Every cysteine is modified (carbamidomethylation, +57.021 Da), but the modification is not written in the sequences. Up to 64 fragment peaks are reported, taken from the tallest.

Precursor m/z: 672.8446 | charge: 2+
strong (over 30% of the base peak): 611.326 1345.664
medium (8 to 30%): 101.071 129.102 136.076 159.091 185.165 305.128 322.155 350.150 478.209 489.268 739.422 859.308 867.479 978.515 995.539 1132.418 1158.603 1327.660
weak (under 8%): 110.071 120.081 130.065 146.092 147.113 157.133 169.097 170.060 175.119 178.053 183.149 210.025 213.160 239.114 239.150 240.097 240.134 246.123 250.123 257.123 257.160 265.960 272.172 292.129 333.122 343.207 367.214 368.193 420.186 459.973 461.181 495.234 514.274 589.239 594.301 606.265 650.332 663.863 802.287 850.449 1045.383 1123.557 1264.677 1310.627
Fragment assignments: y1 +R 175.119; y2 +P 272.172; y3 +A 343.207; y5 +GN 514.274; y6 +P 611.326; y7 +K 739.422; y8 +Q 867.479; y9 +Q 995.539; y10 +Y 1158.603; b2 +WY 350.150; b3 +Q 478.209; b4 +Q 606.265; y6-NH3 594.301; y8-NH3 850.449; y9-NH3 978.515; b3-NH3 461.181; b4-NH3 589.239; a2 322.155; internal AP 169.097; internal QQ 257.123; internal QK 257.160; internal YQ 292.129; internal YQQ 420.186; imm(Q) 101.071; imm(Y) 136.076; imm(W) 159.091
Putative peptide: WYQQKPGNAPR
Match probability: 99%
Elemental formula: C61H89N19O16
Error: +0.9 ppm
Matched intensity: 61%
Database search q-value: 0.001
Measured neutral mass: 1343.675 Da

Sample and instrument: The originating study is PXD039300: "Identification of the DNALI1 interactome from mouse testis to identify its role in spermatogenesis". Sampled organism(s): Mus musculus. The peptides come from proteins digested with trypsin. Fragment peaks have been charge-reduced to 1+ wherever their charge could be determined.